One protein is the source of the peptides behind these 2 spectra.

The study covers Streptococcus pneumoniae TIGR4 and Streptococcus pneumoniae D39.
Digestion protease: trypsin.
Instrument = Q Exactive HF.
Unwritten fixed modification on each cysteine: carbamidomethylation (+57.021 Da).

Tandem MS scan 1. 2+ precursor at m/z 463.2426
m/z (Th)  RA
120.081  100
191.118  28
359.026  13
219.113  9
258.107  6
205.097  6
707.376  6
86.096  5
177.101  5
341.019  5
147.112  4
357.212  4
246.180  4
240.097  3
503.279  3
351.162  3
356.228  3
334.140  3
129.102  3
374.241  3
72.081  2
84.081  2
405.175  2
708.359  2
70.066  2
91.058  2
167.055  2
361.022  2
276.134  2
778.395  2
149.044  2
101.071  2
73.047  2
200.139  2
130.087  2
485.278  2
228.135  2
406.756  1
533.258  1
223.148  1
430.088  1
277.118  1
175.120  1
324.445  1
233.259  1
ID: FAGFEQVK
Estimated confidence: high, 99%
Alternative assignments: none found
What each peak is:
mz,ion
72.081,imm V
84.081,imm K-NH3
101.071,imm Q
120.081,imm F
129.102,y1-H2O+
130.087,y1-NH3+
147.112,y1+
177.101,internal-GF-CO
191.118,a2+
200.139,internal-QV-CO
205.097,internal-GF
219.113,b2+
228.135,internal-QV
240.097,internal-EQ-H2O
246.180,y2+
258.107,internal-EQ
276.134,b3+
277.118,internal-FE
334.140,internal-GFE
356.228,y3-H2O+
357.212,y3-NH3+
374.241,y3+
405.175,internal-FEQ
485.278,y4-H2O+
503.279,y4+
707.376,y6+
778.395,y7+

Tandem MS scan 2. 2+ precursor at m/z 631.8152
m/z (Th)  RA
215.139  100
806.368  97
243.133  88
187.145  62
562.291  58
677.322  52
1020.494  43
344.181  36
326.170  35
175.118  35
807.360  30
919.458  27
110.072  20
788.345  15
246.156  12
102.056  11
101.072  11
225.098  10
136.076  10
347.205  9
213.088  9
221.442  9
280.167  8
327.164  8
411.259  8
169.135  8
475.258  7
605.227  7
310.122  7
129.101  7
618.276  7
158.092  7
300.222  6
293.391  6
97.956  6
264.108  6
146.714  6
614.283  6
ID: LETIEDSQTAR
Estimated confidence: high, 99%
Alternative assignments: none found
What each peak is:
mz,ion
101.072,imm Q
102.056,imm E
158.092,y1-NH3+
175.118,y1+
215.139,a2+
243.133,b2+
246.156,y2+
326.170,b3-H2O+
344.181,b3+
347.205,y3+
475.258,y4+
562.291,y5+
677.322,y6+
788.345,y7-H2O+
806.368,y7+
919.458,y8+
1020.494,y9+

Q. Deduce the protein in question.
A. Galactose-1-phosphate uridylyltransferase 2 (galT2, Q97NZ7, Streptococcus pneumoniae).

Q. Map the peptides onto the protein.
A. LETIEDSQTAR (61-71), FAGFEQVK (286-293).

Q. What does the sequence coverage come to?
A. They cover 4% of the protein, 19 of its 493 residues.